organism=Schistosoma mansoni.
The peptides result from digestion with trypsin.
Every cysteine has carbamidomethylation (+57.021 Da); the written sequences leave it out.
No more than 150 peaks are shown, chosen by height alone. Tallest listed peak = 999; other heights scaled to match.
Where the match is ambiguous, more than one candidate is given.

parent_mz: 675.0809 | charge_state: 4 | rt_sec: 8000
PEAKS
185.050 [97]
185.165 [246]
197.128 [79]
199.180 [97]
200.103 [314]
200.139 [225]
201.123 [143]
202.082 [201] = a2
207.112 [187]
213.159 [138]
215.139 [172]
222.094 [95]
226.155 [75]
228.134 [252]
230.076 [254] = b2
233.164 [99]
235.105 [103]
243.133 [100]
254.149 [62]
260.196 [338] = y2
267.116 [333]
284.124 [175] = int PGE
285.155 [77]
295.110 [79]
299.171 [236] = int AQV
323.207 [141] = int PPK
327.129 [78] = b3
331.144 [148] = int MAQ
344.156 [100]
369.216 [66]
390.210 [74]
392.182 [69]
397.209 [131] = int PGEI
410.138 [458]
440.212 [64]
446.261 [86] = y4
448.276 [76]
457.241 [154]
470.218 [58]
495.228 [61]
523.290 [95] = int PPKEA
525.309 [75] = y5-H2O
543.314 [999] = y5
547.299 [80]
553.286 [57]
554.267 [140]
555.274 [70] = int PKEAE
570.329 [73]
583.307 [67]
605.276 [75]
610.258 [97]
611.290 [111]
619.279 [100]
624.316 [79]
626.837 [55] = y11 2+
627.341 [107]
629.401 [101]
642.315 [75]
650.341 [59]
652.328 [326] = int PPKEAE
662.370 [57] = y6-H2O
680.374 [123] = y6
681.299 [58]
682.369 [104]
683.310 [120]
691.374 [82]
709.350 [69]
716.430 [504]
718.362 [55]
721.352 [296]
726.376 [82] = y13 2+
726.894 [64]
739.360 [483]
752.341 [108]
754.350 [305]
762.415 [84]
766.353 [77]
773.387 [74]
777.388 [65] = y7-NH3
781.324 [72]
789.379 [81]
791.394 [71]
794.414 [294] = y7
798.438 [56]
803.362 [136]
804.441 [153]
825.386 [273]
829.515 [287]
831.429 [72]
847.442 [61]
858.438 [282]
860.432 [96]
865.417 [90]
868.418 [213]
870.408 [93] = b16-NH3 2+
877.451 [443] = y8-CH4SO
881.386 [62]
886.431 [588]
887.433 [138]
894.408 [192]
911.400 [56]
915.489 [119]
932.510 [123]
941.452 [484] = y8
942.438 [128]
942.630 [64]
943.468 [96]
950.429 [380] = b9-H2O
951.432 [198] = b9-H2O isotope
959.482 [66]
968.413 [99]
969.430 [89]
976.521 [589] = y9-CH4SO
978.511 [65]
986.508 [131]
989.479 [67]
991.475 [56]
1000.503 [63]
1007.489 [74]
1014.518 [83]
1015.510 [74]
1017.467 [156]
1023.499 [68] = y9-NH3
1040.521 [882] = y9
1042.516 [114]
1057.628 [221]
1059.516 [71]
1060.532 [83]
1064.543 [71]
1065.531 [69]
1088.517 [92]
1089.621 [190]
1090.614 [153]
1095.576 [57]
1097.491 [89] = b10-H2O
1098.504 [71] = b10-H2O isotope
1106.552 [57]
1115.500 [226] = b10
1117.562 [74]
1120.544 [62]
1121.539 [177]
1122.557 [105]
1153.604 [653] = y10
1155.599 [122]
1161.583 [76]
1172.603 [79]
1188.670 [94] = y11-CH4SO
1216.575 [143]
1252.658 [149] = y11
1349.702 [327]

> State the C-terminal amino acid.
K, lysine.

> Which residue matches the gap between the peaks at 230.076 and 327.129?
Gap of 97.053 observed, consistent with residue mass 97.053 for proline (P).

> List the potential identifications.
NDPPKEAESFMAQVIVM[Oxidation]NHPGEIK (high, 99%)

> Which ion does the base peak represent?
m/z 543.314 corresponds to y5, i.e. the last 5 residues (PGEIK), charge 1+.

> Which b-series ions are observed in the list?
b2, b3 and b10.

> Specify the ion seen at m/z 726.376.
That's y13 2+ at m/z 726.376, in other words the last 13 residues (AQVIVMNHPGEIK), charge 2+.